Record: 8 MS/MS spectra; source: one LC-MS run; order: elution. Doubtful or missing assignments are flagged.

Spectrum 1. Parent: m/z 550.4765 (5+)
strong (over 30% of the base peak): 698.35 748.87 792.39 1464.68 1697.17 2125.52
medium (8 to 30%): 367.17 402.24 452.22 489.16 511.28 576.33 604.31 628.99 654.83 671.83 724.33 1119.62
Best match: QLTPPGDQQTVSTSTGEITHHEEKK (confidence 0.90)
Theoretical neutral mass: 2747.3362 Da; Precursor error: +3.6 ppm; Cleavages seen: 6 of 24
Fragment matches: 511.28 -> y8++; 604.31 -> y10++; 654.83 -> y11++; 698.35 -> y12++; 748.87 -> y13++; 792.39 -> y14++

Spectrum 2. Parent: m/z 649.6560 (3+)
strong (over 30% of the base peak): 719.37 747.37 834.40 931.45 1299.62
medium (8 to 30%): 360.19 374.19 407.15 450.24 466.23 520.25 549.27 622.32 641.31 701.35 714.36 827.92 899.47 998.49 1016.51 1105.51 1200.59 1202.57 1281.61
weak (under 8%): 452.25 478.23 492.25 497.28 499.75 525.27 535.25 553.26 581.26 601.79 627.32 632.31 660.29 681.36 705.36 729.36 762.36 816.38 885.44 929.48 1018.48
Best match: YENLKPPSSPSPTAS(+27.99)STR (confidence 0.35); else YENLKPPSSPSPTASS(+27.99)TR (confidence 0.35); else YENLKPPSSPSPTASST(+27.99)R (confidence 0.15)
Fragment matches (best match): 374.19 -> y7++; 407.15 -> b3; 466.23 -> y9++; 478.23 -> y4; 492.25 -> a4; 499.75 -> b9-H2O++; 520.25 -> b4; 549.27 -> y5; 553.26 -> y11++; 601.79 -> y12++; 632.31 -> y6-H2O; 641.31 -> y13-H2O++; 705.36 -> y14-H2O++; 714.36 -> y14++; 729.36 -> y7-H2O; 747.37 -> y7; 816.38 -> y8-H2O; 827.92 -> y16++; 834.40 -> y8; 929.48 -> b8; 931.45 -> y9; 998.49 -> b9-H2O; 1016.51 -> b9; 1018.48 -> y10; 1105.51 -> y11; 1200.59 -> b11; 1202.57 -> y12; 1281.61 -> y13-H2O; 1299.62 -> y13

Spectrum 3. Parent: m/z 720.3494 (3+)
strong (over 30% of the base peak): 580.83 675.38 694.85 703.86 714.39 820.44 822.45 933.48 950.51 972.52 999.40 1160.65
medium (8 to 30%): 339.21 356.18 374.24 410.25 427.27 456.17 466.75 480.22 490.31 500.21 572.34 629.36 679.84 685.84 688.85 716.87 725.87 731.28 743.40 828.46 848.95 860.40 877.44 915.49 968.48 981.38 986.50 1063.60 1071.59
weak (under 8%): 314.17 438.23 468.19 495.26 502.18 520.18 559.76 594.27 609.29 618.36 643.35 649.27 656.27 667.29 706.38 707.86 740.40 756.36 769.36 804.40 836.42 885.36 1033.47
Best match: SGGGM(+15.99)GGPGGPGNPLQFGQSK(+57.02)AK (confidence 0.65); else SGGGM(+15.99)GGPGGPGNPLQFGQSKAK(+57.02) (confidence 0.05)
Fragment matches (best match): 480.22 -> PGGPGN internal; 520.18 -> b7; 580.83 -> y10++; 618.36 -> y5; 667.29 -> b10-CH4SO; 675.38 -> y6; 706.38 -> y13-NH3++; 731.28 -> b10; 743.40 -> y14++; 820.44 -> y16++; 822.45 -> y7; 848.95 -> y17++; 885.36 -> b12; 933.48 -> y8-NH3; 950.51 -> y8; 981.38 -> b13-H2O; 999.40 -> b13; 1063.60 -> y9; 1160.65 -> y10

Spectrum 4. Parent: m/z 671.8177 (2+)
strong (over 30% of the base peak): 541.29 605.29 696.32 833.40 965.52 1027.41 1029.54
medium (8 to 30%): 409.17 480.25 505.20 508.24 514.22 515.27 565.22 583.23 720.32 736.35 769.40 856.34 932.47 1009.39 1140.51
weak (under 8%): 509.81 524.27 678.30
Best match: EHGMGAIC(+57.02)NGIAL (confidence 0.85)
Theoretical neutral mass: 1341.6169 Da; Precursor error: +2.9 ppm; Cleavages seen: 5 of 12
Fragment matches: 505.20 -> b10-H2O++; 514.22 -> b10++; 565.22 -> b6-H2O; 583.23 -> b6; 678.30 -> b7-H2O; 696.32 -> b7; 856.34 -> b8; 1009.39 -> b10-H2O; 1027.41 -> b10; 1140.51 -> b11

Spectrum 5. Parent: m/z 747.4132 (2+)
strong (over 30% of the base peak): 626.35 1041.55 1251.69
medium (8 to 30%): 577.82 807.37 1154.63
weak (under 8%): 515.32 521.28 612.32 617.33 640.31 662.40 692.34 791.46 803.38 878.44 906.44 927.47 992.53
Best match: EIPLPH(+15.99)EFILNR (confidence 0.50); else EIPLP(+15.99)HEFILNR (confidence 0.25)
Fragment matches (best match): 515.32 -> y4; 521.28 -> y8++; 577.82 -> y9++; 617.33 -> y10-H2O++; 626.35 -> y10++; 640.31 -> PH(+15.99)EFI internal; 662.40 -> y5; 791.46 -> y6; 927.47 -> y7-NH3; 1041.55 -> y8; 1154.63 -> y9; 1251.69 -> y10

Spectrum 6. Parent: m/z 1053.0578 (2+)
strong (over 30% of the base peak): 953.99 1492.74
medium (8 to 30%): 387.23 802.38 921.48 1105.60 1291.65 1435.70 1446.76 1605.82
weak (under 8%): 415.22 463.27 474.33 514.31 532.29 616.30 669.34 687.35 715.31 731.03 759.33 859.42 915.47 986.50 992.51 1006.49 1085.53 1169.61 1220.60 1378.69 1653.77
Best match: VVPGFLGGSADLAS(+27.99)SNMTLLK (confidence 0.45); else VVPGFLGGSADLASS(+27.99)NMTLLK (confidence 0.45)
Fragment matches (best match): 474.33 -> y4; 921.48 -> y8; 953.99 -> y19++; 992.51 -> y9; 1105.60 -> y10; 1220.60 -> y11; 1291.65 -> y12; 1378.69 -> y13; 1435.70 -> y14; 1492.74 -> y15; 1605.82 -> y16

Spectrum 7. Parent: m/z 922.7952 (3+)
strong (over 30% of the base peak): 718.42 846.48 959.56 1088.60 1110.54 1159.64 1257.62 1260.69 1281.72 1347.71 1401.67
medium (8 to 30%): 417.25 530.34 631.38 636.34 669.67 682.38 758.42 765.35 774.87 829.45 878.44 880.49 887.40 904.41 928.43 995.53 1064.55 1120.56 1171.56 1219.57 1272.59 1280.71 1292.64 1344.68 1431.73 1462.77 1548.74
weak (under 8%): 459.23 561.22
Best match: SLVFNGN(+0.98)GNGPLTM(+15.99)STAELQSTLELR (confidence 0.30); else SLVFN(+0.98)GNGNGPLTM(+15.99)STAELQSTLELR (confidence 0.30); else SLVFNGNGN(+0.98)GPLTM(+15.99)STAELQSTLELR (confidence 0.30)
Fragment matches (best match): 417.25 -> y3; 459.23 -> PLTM(+15.99) internal; 631.38 -> y5; 718.42 -> y6; 829.45 -> y7-NH3; 846.48 -> y7; 887.40 -> b9-NH3; 904.41 -> b9; 959.56 -> y8; 1088.60 -> y9; 1159.64 -> y10; 1171.56 -> b12; 1260.69 -> y11; 1347.71 -> y12; 1401.67 -> b14-H2O

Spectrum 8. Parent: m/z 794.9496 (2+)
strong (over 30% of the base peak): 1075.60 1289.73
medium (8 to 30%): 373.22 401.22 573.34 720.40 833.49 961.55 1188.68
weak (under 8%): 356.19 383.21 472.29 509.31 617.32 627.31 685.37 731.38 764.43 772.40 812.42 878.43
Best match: WITINQLFTVPTR (confidence 0.99)
Theoretical neutral mass: 1587.8773 Da; Precursor error: +4.6 ppm; Cleavages seen: 9 of 12
Fragment matches: 356.19 -> y3-NH3; 373.22 -> y3; 383.21 -> b3-H2O; 401.22 -> b3; 472.29 -> y4; 573.34 -> y5; 720.40 -> y6; 833.49 -> y7; 961.55 -> y8; 1075.60 -> y9; 1188.68 -> y10; 1289.73 -> y11

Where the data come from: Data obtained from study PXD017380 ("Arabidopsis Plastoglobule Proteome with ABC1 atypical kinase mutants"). The sample is from Arabidopsis thaliana. The enzyme used for digestion was trypsin. Measurements were performed with Q Exactive as the instrument.